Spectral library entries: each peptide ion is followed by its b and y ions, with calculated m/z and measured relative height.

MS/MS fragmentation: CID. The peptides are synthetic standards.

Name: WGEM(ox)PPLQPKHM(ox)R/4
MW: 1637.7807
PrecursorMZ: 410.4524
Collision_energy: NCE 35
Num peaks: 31
175.12 1 y1
196.44 1 y4³⁺
228.79 2 y5³⁺
230.11 2 y3²⁺
244.11 2 b2
271.48 1 y6³⁺
294.16 1 y4²⁺
309.17 1 y7³⁺
322.15 1 y2
341.52 2 y8³⁺
342.68 9 y5²⁺
373.15 4 b3
373.87 54 y9³⁺
422.89 11 y10³⁺
459.21 3 y3
463.26 21 y7²⁺
484.91 18 y12³⁺
488.90 1 b12³⁺
511.78 91 y8²⁺
520.19 10 b4
560.31 100 y9²⁺
587.31 1 y4
617.24 2 b5
633.83 5 y10²⁺
659.32 1 b11²⁺
684.36 1 y5
698.35 1 y11²⁺
714.29 1 b6
827.38 1 b7
925.50 1 y7
955.43 1 b8

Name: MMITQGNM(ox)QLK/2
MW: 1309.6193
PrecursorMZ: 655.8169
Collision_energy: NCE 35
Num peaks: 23
260.20 4 y2
263.09 33 b2
325.17 1 y5²⁺
376.17 24 b3
388.26 6 y3
417.71 7 y7²⁺
468.23 8 y8²⁺
477.22 18 b4
524.78 55 y9²⁺
535.29 9 y4
590.30 11 y10²⁺
605.28 29 b5
649.33 12 y5
662.30 1 b6
706.36 82 y6
776.34 3 b7
834.41 41 y7
923.38 5 b8
935.46 100 y8
1048.55 32 y9
1051.44 6 b9
1164.52 24 b10
1179.59 1 y10

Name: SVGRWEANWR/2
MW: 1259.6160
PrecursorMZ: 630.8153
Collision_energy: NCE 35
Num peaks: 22
187.11 4 b2
244.13 9 b3
338.16 3 y5²⁺
358.18 8 b6²⁺
361.20 12 y2
400.23 32 b4
431.20 6 y6²⁺
475.24 11 y3
509.25 12 y7²⁺
537.77 10 y8²⁺
543.76 16 b9²⁺
546.28 100 y4
586.31 28 b5
587.30 35 y9²⁺
675.32 30 y5
715.35 68 b6
786.39 19 b7
861.40 83 y6
900.43 59 b8
1017.50 4 y7
1074.52 1 y8
1086.51 38 b9

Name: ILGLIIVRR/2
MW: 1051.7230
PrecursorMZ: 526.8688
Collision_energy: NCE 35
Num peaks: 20
175.12 44 y1
227.18 26 b2
272.19 4 y4²⁺
284.20 68 b3
328.73 10 y5²⁺
331.22 10 y2
385.27 11 y6²⁺
397.28 37 b4
413.78 79 y7²⁺
430.29 28 y3
470.33 70 y8²⁺
510.36 33 b5
543.37 42 y4
623.45 5 b6
656.46 41 y5
722.52 5 b7
769.54 4 y6
826.56 33 y7
878.62 100 b8
939.65 4 y8

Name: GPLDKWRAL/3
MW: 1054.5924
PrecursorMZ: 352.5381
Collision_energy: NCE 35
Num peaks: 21
132.10 1 y1
155.08 7 b2
180.12 1 y3²⁺
203.14 1 y2
256.15 1 b5²⁺
268.17 2 b3
273.16 2 y4²⁺
337.21 8 y5²⁺
359.24 1 y3
383.19 1 b4
394.72 12 y6²⁺
427.24 1 b7²⁺
451.27 100 y7²⁺
462.76 3 b8²⁺
499.79 4 y8²⁺
511.29 1 b5
545.32 3 y4
673.41 1 y5
697.37 1 b6
788.44 1 y6
901.53 1 y7